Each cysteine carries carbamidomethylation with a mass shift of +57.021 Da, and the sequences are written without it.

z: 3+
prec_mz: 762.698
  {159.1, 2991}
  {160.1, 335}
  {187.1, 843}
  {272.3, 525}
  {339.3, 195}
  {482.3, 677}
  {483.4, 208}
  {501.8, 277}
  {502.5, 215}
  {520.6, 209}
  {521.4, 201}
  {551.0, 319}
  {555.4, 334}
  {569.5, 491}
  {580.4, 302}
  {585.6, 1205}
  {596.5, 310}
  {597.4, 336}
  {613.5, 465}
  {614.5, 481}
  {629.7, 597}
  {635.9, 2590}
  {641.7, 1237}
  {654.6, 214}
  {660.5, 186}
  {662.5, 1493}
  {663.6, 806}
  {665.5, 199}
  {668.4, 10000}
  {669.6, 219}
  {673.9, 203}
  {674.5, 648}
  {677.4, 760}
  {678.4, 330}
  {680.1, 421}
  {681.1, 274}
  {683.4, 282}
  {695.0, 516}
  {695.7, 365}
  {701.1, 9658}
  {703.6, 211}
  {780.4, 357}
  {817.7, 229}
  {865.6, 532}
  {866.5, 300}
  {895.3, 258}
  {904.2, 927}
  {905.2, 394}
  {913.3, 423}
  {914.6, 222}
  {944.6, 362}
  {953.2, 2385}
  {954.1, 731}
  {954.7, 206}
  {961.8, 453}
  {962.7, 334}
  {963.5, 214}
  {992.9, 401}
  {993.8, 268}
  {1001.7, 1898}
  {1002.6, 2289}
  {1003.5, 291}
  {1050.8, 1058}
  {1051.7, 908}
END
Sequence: SVPPVARSS(ph)PQHS(ph)LSNPLPR (about even) / SVPPVARSS(ph)PQHSLS(ph)NPLPR (less likely) / SVPPVARS(ph)SPQHS(ph)LSNPLPR (less likely) / SVPPVARS(ph)SPQHSLS(ph)NPLPR (less likely)
Too few site-determining ions to place the modification firmly.
Protein: Serine/threonine-protein kinase tousled-like 2 (TLK2, Q86UE8) | Position in protein: 103-122 | Measured neutral mass: 2285.072 Da
Fragment ions (top candidate): {"159.1": "a2+", "187.1": "b2+", "272.3": "y2+", "501.8": "y9-H3PO4++", "585.6": "b11-NH3++", "596.5": "y5+", "613.5": "b12-H3PO4++", "614.5": "y11-H3PO4++", "635.9": "y17-H3PO4+++ or y16+++", "662.5": "b12++", "668.4": "y17+++ or y18-H3PO4+++", "683.4": "y6+", "701.1": "y18+++ or y19-H3PO4+++", "865.6": "y8-H3PO4+", "866.5": "y8-H3PO4+ isotope", "904.2": "y15++", "953.2": "y17-H3PO4++", "1001.7": "y18-H3PO4++ or y17++", "1050.8": "y18++"}

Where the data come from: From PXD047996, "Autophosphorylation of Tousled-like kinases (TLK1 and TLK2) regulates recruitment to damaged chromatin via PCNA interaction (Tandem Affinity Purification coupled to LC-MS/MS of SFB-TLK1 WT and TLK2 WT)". Taxonomy: Homo sapiens. Sample conditions: strain: HEK293T; material: cell lysate, soluble fraction; genotype: overexpression of SFB-tagged TLK2 wild type; treatment: bait SFB-TLK2; time: 24 hours after transfection; medium: DMEM with 10% fetal bovine serum; extract: tandem affinity purification (streptavidin, S-protein). Source instrument: Orbitrap Fusion. Low-resolution MS/MS; allow 0.5 m/z on fragment masses.